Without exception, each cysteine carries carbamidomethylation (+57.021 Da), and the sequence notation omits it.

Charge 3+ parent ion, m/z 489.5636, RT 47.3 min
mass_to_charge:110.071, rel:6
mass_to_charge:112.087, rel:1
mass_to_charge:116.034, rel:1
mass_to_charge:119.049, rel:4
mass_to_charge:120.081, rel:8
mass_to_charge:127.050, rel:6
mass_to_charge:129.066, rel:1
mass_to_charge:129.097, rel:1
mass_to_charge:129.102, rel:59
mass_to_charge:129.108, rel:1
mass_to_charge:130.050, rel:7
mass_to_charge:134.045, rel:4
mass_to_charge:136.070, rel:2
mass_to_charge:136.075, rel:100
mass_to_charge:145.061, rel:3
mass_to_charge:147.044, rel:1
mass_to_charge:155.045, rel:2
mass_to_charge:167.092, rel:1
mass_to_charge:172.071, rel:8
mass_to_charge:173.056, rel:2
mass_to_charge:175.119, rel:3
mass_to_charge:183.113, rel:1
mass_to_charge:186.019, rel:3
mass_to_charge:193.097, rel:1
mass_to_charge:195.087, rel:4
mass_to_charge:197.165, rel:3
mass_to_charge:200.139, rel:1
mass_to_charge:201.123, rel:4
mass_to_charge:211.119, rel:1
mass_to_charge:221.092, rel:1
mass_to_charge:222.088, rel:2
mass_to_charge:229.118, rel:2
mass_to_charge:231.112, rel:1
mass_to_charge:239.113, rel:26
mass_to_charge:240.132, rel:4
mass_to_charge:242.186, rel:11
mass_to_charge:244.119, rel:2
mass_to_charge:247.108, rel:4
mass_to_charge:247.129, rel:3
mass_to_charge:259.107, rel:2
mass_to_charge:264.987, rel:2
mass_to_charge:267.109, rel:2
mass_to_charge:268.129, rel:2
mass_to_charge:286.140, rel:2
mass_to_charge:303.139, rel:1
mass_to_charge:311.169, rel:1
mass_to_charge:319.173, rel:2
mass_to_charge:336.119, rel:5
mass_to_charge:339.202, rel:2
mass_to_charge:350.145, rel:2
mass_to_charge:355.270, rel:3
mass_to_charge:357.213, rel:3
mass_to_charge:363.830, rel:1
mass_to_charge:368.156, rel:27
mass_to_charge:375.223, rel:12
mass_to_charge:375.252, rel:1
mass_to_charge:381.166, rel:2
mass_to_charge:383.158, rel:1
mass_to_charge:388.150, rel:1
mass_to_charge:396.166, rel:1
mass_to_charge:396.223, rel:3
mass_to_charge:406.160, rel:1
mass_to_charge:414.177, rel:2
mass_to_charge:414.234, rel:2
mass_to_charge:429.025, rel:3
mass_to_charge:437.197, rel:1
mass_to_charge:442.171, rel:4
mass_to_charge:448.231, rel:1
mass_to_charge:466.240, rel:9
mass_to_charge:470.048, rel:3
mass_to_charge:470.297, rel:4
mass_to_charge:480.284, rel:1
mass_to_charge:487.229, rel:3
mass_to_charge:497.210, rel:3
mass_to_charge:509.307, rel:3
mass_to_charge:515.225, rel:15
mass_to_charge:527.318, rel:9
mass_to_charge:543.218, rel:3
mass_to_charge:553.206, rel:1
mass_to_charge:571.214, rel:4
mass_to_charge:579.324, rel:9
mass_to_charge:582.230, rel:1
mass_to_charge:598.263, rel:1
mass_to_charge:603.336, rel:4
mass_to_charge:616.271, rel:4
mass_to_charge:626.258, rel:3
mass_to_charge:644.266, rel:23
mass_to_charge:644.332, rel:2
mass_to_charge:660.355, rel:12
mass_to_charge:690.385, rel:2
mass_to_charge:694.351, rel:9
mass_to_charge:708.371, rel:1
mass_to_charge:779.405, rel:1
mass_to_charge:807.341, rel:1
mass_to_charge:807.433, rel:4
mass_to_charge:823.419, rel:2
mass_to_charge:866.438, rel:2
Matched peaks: 134.045 y1, 247.129 y2, 375.223 y3, 603.336 y5, 660.355 y6, 823.419 y7, 239.113 b2, 368.156 b3, 515.225 b4, 644.266 b5, 116.034 y1-H2O, 229.118 y2-H2O, 357.213 y3-H2O, 470.297 y4-H2O, 350.145 b3-H2O, 497.210 b4-H2O, 626.258 b5-H2O, 211.119 a2, 487.229 a4, 616.271 a5, 145.061 int(GD-CO), 173.056 int(GD), 193.097 int(YG-CO), 221.092 int(YG), 242.186 int(LK), 267.109 int(HE), 286.140 int(GDL), 336.119 int(YGD), 355.270 int(LKL), 388.150 int(EFE-H2O), 396.166 int(HEF-H2O), 406.160 int(EFE), 414.177 int(HEF), 414.234 int(GDLK), 543.218 int(HEFE), 110.071 imm H, 120.081 imm F, 136.075 imm Y
Best hit: THEFEYGDLKLD (99%)
Formula: C66H95N15O23
Monoisotopic mass: 1465.6725 Da
Error: -2.4 ppm
Intensity explained: 58%
Bond coverage: 9 of 11
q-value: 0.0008
Order not fixed by the main ion series: T1-H2, D8-L9

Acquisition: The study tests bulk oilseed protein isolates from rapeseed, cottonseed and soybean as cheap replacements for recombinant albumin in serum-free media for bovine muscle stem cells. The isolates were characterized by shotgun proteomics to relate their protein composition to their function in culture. Conditions of this sample: organism: Glycine max; material: soybean protein isolate; extract: alkaline extraction, acid precipitation, soluble at pH 7.2, ultrafiltration 3 kDa. The enzyme used for digestion was trypsin. Fragment spectra were generated by HCD and measured on Orbitrap Exploris 480.